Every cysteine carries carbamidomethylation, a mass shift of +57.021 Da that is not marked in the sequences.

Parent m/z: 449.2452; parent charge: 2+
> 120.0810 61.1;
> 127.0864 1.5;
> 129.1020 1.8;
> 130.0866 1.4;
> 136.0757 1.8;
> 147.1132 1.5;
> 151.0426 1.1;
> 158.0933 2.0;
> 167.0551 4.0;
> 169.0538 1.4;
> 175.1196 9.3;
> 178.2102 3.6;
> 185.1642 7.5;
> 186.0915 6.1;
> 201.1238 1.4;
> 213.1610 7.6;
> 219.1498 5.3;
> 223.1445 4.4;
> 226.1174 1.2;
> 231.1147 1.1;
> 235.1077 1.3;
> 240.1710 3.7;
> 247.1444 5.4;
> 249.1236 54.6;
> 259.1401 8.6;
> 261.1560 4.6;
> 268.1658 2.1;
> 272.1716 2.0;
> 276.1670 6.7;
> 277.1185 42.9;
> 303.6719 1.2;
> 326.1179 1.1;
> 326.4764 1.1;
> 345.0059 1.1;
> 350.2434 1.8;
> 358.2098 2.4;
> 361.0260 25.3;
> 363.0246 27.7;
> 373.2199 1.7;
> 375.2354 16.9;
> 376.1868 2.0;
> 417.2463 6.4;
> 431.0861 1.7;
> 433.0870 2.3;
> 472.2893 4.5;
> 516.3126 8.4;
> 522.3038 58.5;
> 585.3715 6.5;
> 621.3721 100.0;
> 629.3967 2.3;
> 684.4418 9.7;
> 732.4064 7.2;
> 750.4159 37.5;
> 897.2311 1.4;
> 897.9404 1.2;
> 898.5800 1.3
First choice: FEVFVTR
Match confidence: 99%
Chemical formula: C43H64N10O11; Precursor mass error: +0.3 ppm; Share of listed intensity explained: 72%; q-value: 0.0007; Precursor neutral mass: 896.476 Da
Fragment matches: imm F at 120.0810 | y1-NH3 at 158.0933 | y1 at 175.1196 | internal VT at 201.1238 | internal VF-CO at 219.1498 | internal VF at 247.1444 | a2 at 249.1236 | y2-NH3 at 259.1401 | y2 at 276.1670 | b2 at 277.1185 | y3-NH3 at 358.2098 | y3 at 375.2354 | b3 at 376.1868 | y4 at 522.3038 | y5 at 621.3721 | y6-H2O at 732.4064 | y6 at 750.4159

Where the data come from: The study's record names Spodoptera frugiperda and Trichoplusia ni. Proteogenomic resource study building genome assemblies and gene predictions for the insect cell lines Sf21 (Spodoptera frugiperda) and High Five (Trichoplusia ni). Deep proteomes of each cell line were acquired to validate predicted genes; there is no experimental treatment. Experimental condition: strain: High Five; material: cells; extract: tryptic peptides, high pH reversed-phase prefractionated; method: MaxQuant Andromeda peak list, HCD FTMS. The digesting enzyme was trypsin. The peak lists were processed by MaxQuant, which moves fragments of known charge to their 1+ m/z.